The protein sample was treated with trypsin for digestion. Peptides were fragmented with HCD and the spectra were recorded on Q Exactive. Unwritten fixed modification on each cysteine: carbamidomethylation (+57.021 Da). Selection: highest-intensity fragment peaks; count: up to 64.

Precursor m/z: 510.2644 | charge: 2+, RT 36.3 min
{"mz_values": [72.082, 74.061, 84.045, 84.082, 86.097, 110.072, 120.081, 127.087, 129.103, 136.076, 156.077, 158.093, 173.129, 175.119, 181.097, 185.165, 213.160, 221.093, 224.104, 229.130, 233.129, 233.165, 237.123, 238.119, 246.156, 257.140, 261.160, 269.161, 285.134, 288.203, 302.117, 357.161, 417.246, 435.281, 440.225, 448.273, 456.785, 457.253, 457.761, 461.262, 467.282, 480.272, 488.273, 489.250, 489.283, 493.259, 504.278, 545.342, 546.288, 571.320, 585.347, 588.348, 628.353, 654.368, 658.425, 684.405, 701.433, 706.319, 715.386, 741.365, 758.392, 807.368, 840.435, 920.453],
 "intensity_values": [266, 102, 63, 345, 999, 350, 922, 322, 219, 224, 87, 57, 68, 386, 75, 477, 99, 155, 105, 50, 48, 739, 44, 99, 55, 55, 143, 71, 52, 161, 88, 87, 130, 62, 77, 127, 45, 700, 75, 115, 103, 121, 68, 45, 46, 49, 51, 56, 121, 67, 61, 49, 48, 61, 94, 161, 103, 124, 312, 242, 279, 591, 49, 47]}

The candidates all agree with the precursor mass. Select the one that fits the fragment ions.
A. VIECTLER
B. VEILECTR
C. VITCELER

C, sequence VITCELER. Matched b and y ions by option: 5 for A, 2 for B and 7 for C.

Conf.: almost certain, 99%
Labelled peaks: y1 175.119, y3 417.246, y4 546.288, y5 706.319, y6 807.368, y7 920.453, b2 213.160, y1-NH3 158.093, a2 185.165, imm(V) 72.082, imm(T) 74.061, imm(E-H2O) 84.045, imm(L/I) 86.097